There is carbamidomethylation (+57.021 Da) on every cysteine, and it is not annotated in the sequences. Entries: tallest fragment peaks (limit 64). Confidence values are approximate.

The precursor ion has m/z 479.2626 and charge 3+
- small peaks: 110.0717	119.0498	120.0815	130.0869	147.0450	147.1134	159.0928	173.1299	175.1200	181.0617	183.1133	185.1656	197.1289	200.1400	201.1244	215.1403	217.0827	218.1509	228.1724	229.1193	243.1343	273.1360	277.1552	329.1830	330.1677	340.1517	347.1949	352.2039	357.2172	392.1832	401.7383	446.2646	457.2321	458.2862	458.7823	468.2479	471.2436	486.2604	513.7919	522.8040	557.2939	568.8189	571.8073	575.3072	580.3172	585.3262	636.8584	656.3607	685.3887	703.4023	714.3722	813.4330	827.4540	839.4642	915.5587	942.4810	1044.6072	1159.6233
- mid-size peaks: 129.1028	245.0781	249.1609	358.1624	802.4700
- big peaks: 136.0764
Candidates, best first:
1. YLDEIVKEVEAK | high
Mods: none
Matched intensity: 87%
Backbone bonds with an ion: 11 of 11
Taxon: Homo sapiens
Annotated peaks: 136.0764 = imm(Y) | 249.1609 = a_2+ | 129.1028 = y_1-H2O+ | 245.0781 = internal DE | 358.1624 = internal LDE | 802.4700 = y_7+ | 218.1509 = y_2+ | 703.4023 = y_6+ | 147.1134 = y_1+ | 580.3172 = y_10++ | 229.1193 = internal LD | 636.8584 = y_11++ | 575.3072 = y_5+ | 130.0869 = y_1-NH3+ | 201.1244 = y_2-NH3+ | 217.0827 = internal DE-CO | 522.8040 = y_9++ | 557.2939 = y_5-H2O+ | 446.2646 = y_4+ | 915.5587 = y_8+ | 329.1830 = y_3-H2O+ | 347.1949 = y_3+ | 215.1403 = internal EI-CO | 458.2862 = y_8++ | 277.1552 = b_2+ | 486.2604 = internal KEVE | 471.2436 = internal LDEI | 457.2321 = internal DEIV | 200.1400 = y_2-H2O+ | 228.1724 = internal VK | 1044.6072 = y_9+ | 513.7919 = y_9-H2O++ | 243.1343 = internal EI | 401.7383 = y_7++ | 392.1832 = b_3+ | 330.1677 = y_3-NH3+ | 357.2172 = internal VKE | 352.2039 = y_6++ | 685.3887 = y_6-H2O+ | 340.1517 = internal LDE-H2O | 571.8073 = y_10-NH3++ | 1159.6233 = y_10+

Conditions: Sample from Homo sapiens. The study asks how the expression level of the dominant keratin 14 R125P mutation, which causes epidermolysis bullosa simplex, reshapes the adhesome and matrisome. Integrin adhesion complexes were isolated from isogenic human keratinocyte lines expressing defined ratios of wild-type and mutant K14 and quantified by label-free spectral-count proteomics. Experimental condition: material: integrin adhesion complexes from keratinocytes; time: 72 h culture; extract: DTBP-crosslinked integrin adhesion complex isolation, in-gel trypsin digestion. Peptides were produced with trypsin as the protease. Acquired on Q Exactive HF.